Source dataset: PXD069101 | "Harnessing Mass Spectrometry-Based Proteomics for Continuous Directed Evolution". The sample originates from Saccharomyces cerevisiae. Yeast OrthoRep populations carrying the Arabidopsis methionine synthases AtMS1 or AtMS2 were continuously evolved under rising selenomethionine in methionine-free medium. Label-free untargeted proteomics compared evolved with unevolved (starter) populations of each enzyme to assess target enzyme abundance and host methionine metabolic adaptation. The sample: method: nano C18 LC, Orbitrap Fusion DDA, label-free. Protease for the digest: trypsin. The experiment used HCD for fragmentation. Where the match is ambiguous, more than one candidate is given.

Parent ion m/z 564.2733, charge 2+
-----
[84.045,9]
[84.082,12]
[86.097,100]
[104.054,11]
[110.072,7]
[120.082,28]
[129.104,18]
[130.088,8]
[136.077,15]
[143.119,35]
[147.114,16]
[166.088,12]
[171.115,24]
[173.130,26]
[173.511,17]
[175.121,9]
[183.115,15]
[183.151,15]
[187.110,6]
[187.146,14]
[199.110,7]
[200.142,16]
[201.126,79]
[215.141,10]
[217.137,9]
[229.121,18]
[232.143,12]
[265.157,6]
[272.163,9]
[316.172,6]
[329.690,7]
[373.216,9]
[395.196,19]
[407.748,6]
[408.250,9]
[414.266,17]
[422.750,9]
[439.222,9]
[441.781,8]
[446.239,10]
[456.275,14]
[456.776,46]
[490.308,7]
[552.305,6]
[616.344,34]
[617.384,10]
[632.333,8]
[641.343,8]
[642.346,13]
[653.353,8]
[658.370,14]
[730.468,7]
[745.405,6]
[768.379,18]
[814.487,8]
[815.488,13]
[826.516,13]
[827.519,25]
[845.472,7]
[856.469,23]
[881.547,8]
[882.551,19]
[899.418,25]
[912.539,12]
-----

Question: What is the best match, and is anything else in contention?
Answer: DLMDTLYEK [very high]

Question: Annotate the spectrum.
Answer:
* 86.097 = imm L/I
* 201.126 = a(2)+
* 899.418 = y(7)+
* 129.104 = y(1)-H2O+
* 229.121 = b(2)+
* 768.379 = y(6)+
* 147.114 = y(1)+
* 136.077 = imm Y
* 84.082 = imm K-NH3
* 104.054 = imm M
* 439.222 = y(3)+
* 84.045 = imm E-H2O
* 130.088 = y(1)-NH3+
* 653.353 = y(5)+
* 552.305 = y(4)+